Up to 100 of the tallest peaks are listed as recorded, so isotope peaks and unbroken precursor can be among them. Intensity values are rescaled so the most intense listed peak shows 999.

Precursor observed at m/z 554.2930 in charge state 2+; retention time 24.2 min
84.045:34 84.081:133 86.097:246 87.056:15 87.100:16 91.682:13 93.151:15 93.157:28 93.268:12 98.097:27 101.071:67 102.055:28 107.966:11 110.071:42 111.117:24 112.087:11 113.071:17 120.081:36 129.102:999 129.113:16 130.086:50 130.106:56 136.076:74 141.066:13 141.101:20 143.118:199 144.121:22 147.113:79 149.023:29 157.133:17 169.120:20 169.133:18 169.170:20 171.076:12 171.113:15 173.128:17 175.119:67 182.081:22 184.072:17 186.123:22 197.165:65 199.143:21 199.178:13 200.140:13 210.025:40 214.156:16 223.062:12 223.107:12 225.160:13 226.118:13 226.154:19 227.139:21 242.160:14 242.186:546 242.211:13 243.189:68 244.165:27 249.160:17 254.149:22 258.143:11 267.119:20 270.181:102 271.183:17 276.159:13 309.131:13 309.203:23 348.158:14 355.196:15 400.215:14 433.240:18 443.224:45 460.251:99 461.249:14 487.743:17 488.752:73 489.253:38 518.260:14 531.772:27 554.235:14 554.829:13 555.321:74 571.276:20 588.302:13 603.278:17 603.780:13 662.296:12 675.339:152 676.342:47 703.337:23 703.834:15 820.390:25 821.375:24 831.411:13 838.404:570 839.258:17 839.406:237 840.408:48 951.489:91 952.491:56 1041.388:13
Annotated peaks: 175.119 y1+ | 460.251 y4+ | 588.302 y5+ | 675.339 y6+ | 838.404 y7+ | 951.489 y8+ | 270.181 b2+ | 433.240 b3+ | 443.224 y4-NH3+ | 571.276 y5-NH3+ | 820.390 y7-H2O+ | 821.375 y7-NH3+ | 129.102 a1+ | 242.186 a2+ | 226.118 internal QP | 84.045 imm(Q-NH3) | 86.097 imm(L/I) | 101.071 imm(Q) | 112.087 imm(R-NH3) | 129.113 imm(R) | 136.076 imm(Y) | 87.100 imm(L/I) isotope | 130.106 a1+ isotope | 243.189 a2+ isotope | 271.183 b2+ isotope | 676.342 y6+ isotope | 839.406 y7+ isotope | 840.408 y7+ 2nd isotope | 952.491 y8+ isotope
Leading candidate: (cam)-VIYSQPSTR (prob. 80%)
Neutral mass: 1106.571 Da

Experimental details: Runs compare knockout and wild-type samples across two acquisition batches. The later batch pairs liver and lung samples from individual knockout and wild-type animals; the earlier batch splits samples into H and L groups. Enzymatic digestion was performed using trypsin. Which fragmentation method? HCD.